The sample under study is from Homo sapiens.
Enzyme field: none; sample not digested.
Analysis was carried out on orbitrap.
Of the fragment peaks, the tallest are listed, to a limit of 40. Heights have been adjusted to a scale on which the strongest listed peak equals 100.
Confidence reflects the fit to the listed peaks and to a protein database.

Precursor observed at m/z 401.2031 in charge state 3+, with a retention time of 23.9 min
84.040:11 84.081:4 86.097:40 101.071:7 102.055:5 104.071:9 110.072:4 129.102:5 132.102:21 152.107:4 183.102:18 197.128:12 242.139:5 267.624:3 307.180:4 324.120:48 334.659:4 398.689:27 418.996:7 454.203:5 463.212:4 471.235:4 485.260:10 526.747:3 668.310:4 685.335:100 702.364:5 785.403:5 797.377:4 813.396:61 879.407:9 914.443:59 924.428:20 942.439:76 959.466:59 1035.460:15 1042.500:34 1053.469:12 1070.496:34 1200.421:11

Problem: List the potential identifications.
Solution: RQREDQEQL
How sure: 99%

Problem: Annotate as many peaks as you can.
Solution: 86.097 [L/I immonium]; 101.071 [Q immonium]; 102.055 [E immonium]; 132.102 [y1]; 334.659 [b5-17^2]; 398.689 [b6-17^2]; 463.212 [b7-17^2]; 526.747 [b8-18^2]; 668.310 [b5-17]; 685.335 [b5]; 785.403 [a6]; 813.396 [b6]; 914.443 [a7]; 924.428 [b7-18]; 942.439 [b7]; 1042.500 [a8]; 1053.469 [b8-17]; 1070.496 [b8]

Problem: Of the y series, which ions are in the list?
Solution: y1.

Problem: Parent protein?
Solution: A-kinase anchor protein 9 (AKAP9, Q99996), residues 1618 to 1626.

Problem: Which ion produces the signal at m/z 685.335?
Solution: At m/z 685.335: b5, corresponding to the first 5 residues (RQRED), charge 1+.

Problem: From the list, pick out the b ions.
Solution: b5, b6, b7 and b8.